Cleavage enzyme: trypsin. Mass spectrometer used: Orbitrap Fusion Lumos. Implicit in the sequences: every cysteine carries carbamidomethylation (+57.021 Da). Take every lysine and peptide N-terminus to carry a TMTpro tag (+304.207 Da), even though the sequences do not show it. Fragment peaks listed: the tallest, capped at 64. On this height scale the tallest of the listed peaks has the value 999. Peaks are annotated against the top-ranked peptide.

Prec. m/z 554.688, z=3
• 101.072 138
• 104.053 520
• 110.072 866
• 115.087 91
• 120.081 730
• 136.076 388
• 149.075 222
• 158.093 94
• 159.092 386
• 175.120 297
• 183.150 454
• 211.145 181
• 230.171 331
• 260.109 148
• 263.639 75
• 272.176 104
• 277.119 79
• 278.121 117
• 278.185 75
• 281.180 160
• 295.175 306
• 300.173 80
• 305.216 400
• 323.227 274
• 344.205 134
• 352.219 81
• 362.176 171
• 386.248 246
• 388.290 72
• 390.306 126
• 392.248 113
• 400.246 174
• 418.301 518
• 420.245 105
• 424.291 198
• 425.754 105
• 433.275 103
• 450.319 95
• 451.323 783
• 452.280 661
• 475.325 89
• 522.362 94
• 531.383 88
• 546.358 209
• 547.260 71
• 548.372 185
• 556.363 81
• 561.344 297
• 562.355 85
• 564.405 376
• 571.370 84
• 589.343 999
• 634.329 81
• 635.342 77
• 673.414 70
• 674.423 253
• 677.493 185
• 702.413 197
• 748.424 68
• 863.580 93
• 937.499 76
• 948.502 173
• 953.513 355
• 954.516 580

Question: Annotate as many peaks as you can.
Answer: imm. H = 110.072, imm. F = 120.081, imm. W = 159.092, int. PL-CO = 183.150, int. PL = 211.145, int. LW-CO = 272.176, b2 2+ = 295.175, int. LW = 300.173, tag ion = 305.216, b4 2+ = 400.246, a1 = 424.291, y1 = 451.323, b1 = 452.280, a2 = 561.344, y2 = 564.405, b2 = 589.343, y3 = 677.493, y4 = 863.580

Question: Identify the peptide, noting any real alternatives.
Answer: FHPLWLIK 0.99